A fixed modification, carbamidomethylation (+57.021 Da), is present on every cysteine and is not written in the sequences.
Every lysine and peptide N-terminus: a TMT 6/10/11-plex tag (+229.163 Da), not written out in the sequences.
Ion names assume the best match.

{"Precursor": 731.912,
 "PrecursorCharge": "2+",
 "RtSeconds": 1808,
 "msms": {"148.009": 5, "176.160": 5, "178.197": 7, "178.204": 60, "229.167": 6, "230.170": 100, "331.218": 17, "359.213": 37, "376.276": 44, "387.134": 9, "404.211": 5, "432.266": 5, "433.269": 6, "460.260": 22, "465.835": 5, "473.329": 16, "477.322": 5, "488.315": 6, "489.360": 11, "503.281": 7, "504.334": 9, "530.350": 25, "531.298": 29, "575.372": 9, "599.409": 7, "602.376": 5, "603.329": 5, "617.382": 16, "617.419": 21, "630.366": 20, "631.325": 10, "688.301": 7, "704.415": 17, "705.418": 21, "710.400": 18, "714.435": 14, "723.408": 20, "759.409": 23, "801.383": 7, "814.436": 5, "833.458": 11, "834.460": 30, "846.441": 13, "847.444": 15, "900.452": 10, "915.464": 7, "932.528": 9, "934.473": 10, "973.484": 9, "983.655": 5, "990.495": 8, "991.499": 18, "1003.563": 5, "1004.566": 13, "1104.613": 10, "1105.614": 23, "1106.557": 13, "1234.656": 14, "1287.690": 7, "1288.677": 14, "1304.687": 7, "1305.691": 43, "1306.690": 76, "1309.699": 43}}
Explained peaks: 230.17 intact tag, 376.28 y1, 359.21 b1, 531.30 b3, 530.35 y3, 759.41 b5, 460.26 b2, 630.37 b4, 331.22 a1, 704.42 y5, 617.38 y4, 473.33 y2, 846.44 b6, 833.46 y6, 1104.61 y9, 932.53 y7, 990.50 b8, 915.46 b7-H2O, 1003.56 y8, 602.38 a4, 432.27 a2
Top hit: ETAVESSGPK
Confidence: 0.99
Lower-ranked matches: n/a
Modified residues: only the fixed ones; Molecular formula: C57[13C]8H109N13[15N]2O22; Calculated mass: 1461.8081 Da; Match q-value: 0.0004; Taxon: Mus musculus; Observed mass: 1461.809 Da

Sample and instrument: Origin (species): Mus musculus. The sample: run type: fraction series; material: liver; genotype: Hlcs floxed; time: 24 h fasted; tmt mix: eGFP-injected control and iCre-injected Hlcs liver knockout; fraction: 21. The peptides come from proteins digested with trypsin. Precursors were fragmented using HCD; instrument: Orbitrap Fusion Lumos.